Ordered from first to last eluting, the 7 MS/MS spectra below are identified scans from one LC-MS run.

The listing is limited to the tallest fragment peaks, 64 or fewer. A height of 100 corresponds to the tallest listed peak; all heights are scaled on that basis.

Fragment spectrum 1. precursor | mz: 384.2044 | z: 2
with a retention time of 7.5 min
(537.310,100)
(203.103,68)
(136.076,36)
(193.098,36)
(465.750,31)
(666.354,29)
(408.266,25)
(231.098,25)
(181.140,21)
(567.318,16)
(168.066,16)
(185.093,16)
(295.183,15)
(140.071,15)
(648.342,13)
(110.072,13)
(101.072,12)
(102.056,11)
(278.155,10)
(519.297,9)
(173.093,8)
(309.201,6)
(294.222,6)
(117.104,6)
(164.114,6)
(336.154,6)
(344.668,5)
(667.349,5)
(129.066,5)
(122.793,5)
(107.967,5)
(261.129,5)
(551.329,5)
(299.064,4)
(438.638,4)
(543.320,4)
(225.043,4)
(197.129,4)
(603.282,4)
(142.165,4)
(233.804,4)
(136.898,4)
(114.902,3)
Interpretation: TEEAVGR[Label:13C(6)]
Est. probability: 98%
Ion assignments: [(102.056, "immonium E"), (164.114, "y(1)-NH3"), (181.140, "y(1)"), (203.103, "a(2)"), (231.098, "b(2)"), (408.266, "y(4)"), (519.297, "y(5)-H2O"), (537.310, "y(5)"), (648.342, "y(6)-H2O"), (666.354, "y(6)")]

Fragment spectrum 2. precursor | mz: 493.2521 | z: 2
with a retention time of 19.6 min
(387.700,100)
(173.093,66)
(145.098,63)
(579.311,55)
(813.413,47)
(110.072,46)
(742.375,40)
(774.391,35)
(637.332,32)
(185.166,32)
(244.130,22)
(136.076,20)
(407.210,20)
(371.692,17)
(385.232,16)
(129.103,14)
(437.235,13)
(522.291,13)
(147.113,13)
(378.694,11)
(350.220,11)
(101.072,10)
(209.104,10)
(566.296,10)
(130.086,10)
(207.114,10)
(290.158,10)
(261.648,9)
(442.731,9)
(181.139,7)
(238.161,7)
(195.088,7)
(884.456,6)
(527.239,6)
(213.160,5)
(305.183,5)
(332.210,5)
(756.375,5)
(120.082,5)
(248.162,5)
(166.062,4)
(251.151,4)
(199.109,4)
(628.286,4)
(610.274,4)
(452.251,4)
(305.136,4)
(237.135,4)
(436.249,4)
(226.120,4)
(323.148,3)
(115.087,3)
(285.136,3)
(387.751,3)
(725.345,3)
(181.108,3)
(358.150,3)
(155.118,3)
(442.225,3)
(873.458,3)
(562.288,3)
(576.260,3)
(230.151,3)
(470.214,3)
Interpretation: TAAYGHFGR[Label:13C(6)]
Est. probability: 99%
Ion assignments: [(110.072, "immonium H"), (120.082, "immonium F"), (136.076, "immonium Y"), (145.098, "a(2)"), (173.093, "b(2)"), (181.139, "y(1)"), (195.088, "int. GH"), (226.120, "b(3)-H2O"), (238.161, "y(2)"), (244.130, "b(3)"), (261.648, "y(4)(2+)"), (285.136, "int. HF"), (290.158, "y(5)(2+)"), (358.150, "int. YGH"), (371.692, "y(6)(2+)"), (385.232, "y(3)"), (407.210, "y(7)(2+)"), (442.731, "y(8)(2+)"), (522.291, "y(4)"), (562.288, "y(5)-NH3"), (579.311, "y(5)"), (725.345, "y(6)-NH3"), (742.375, "y(6)"), (813.413, "y(7)"), (884.456, "y(8)")]

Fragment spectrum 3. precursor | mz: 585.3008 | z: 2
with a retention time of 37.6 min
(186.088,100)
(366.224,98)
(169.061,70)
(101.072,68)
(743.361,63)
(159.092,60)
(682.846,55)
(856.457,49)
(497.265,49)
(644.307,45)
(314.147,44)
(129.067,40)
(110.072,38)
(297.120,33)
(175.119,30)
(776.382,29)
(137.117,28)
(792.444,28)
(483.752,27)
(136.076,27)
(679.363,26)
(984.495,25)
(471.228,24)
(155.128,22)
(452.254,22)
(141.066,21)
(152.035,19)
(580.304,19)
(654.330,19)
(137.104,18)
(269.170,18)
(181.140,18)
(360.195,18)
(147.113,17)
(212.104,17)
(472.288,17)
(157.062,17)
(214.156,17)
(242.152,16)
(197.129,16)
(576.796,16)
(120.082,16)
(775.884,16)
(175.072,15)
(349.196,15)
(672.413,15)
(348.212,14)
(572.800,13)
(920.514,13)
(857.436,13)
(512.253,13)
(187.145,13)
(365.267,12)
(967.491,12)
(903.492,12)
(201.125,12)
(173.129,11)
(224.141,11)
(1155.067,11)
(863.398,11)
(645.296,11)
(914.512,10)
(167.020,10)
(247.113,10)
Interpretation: GQQLVM[Oxidation]MPNK[Label:13C(6)15N(2)]
Est. probability: 95%
Ion assignments: [(101.072, "immonium Q"), (137.117, "y(1)-H2O"), (155.128, "y(1)"), (169.061, "b(2)-NH3"), (186.088, "b(2)"), (269.170, "y(2)"), (297.120, "b(3)-NH3"), (314.147, "b(3)"), (348.212, "y(3)-H2O"), (349.196, "y(3)-NH3"), (360.195, "int. LVM[Oxidation]"), (366.224, "y(3)"), (497.265, "y(4)"), (576.796, "precursor-NH3(2+)"), (580.304, "y(5)-CH4SO"), (644.307, "y(5)"), (743.361, "y(6)"), (856.457, "y(7)"), (920.514, "y(8)-CH4SO"), (967.491, "y(8)-NH3")]

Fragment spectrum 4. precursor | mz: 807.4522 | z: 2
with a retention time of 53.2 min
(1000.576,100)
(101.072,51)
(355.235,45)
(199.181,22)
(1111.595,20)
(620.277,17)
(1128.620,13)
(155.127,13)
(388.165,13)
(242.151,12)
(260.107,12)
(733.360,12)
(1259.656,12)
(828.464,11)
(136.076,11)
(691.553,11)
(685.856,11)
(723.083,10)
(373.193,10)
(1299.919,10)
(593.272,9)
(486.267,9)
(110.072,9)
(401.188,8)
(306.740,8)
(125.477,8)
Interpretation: LLQMQPAQHGEIIK[Label:13C(6)15N(2)]
Est. probability: 85%
Other possibilities: anything else (15%)
Ion assignments: [(101.072, "immonium Q"), (110.072, "immonium H"), (155.127, "y(1)"), (199.181, "a(2)"), (242.151, "int. LQ"), (260.107, "int. QM"), (355.235, "b(3)"), (373.193, "int. LQM"), (388.165, "int. QMQ"), (486.267, "b(4)"), (620.277, "int. PAQHGE"), (685.856, "y(12)-NH3(2+)"), (1000.576, "y(9)"), (1111.595, "y(10)-NH3"), (1128.620, "y(10)"), (1259.656, "y(11)")]

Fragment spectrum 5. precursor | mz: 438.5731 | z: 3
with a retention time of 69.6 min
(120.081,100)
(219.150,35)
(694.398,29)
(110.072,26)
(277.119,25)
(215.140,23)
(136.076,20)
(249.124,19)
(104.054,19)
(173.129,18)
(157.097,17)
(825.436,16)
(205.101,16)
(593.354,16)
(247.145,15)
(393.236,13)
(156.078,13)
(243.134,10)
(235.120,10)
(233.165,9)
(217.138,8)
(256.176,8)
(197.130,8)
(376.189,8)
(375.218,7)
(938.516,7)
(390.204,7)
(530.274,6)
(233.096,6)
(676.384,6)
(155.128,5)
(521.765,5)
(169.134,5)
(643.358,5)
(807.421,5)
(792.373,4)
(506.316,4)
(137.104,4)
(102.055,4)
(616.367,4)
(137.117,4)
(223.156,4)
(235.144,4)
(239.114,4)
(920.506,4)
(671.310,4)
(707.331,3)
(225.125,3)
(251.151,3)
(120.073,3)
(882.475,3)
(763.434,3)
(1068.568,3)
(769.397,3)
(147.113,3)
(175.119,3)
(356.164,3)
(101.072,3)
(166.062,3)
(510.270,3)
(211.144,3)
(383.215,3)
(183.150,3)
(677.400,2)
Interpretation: VFELMTSLHTK[Label:13C(6)15N(2)]
Est. probability: 99%
Ion assignments: [(102.055, "immonium E"), (104.054, "immonium M"), (110.072, "immonium H"), (120.081, "immonium F"), (137.117, "y(1)-H2O"), (155.128, "y(1)"), (205.101, "int. MT-CO"), (215.140, "int. EL-CO"), (219.150, "a(2)"), (223.156, "int. LH-CO"), (225.125, "int. EL-H2O"), (233.096, "int. MT"), (239.114, "int. HT"), (243.134, "int. EL"), (247.145, "b(2)"), (249.124, "int. FE-CO"), (251.151, "int. LH"), (256.176, "y(2)"), (277.119, "int. FE"), (375.218, "y(3)-H2O"), (376.189, "b(3)"), (390.204, "int. FEL"), (393.236, "y(3)"), (506.316, "y(4)"), (593.354, "y(5)"), (676.384, "y(6)-H2O"), (694.398, "y(6)"), (807.421, "y(7)-H2O"), (825.436, "y(7)"), (920.506, "y(8)-H2O"), (938.516, "y(8)")]

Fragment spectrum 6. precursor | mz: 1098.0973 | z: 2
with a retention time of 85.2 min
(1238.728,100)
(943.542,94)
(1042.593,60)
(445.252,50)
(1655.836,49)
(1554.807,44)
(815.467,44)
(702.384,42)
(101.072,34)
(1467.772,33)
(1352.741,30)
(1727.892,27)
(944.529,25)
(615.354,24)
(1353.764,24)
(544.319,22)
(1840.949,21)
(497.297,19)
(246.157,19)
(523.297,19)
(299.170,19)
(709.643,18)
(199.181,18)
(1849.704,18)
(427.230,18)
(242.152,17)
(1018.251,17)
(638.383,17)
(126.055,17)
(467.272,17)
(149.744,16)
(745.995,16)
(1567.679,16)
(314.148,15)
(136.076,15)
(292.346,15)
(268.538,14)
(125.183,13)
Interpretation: ILQNATSDNPVVQLSAVQAAR
Est. probability: 99%
Ion assignments: [(101.072, "immonium Q"), (199.181, "a(2)"), (246.157, "y(2)"), (299.170, "int. AVQ"), (427.230, "int. LQNA"), (445.252, "y(4)"), (523.297, "b(5)-NH3"), (544.319, "y(5)"), (615.354, "y(6)"), (702.384, "y(7)"), (815.467, "y(8)"), (943.542, "y(9)"), (1042.593, "y(10)"), (1238.728, "y(12)"), (1352.741, "y(13)"), (1467.772, "y(14)"), (1554.807, "y(15)"), (1655.836, "y(16)"), (1840.949, "y(18)")]

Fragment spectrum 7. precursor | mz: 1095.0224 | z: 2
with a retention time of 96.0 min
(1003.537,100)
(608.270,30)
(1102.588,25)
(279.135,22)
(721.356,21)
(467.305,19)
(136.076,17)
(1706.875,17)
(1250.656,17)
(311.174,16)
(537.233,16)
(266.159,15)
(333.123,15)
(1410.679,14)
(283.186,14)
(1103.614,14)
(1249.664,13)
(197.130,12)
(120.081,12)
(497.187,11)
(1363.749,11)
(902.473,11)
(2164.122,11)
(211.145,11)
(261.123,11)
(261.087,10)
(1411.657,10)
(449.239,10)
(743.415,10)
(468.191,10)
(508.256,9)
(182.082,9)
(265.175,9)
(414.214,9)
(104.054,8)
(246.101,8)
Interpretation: MSNYDTDLFVPYFEAIQK[Label:13C(6)15N(2)]
Est. probability: 90%
Ion assignments: [(104.054, "immonium M"), (120.081, "immonium F"), (136.076, "immonium Y"), (197.130, "int. VP"), (261.123, "int. PY"), (265.175, "y(2)-H2O"), (266.159, "y(2)-NH3"), (283.186, "y(2)"), (333.123, "b(3)"), (467.305, "y(4)"), (537.233, "int. PYFE"), (608.270, "int. PYFEA"), (721.356, "int. PYFEAI"), (743.415, "y(6)"), (1003.537, "y(8)"), (1102.588, "y(9)"), (1249.664, "y(10)"), (1250.656, "y(10) isotope")]

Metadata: The sample was prepared from Homo sapiens. Sample conditions: strain: SNU-16; material: cells; health: stomach cancer; fraction: fraction 6. The proteins were cleaved with trypsin. Fragment spectra were generated by HCD and measured on Q Exactive.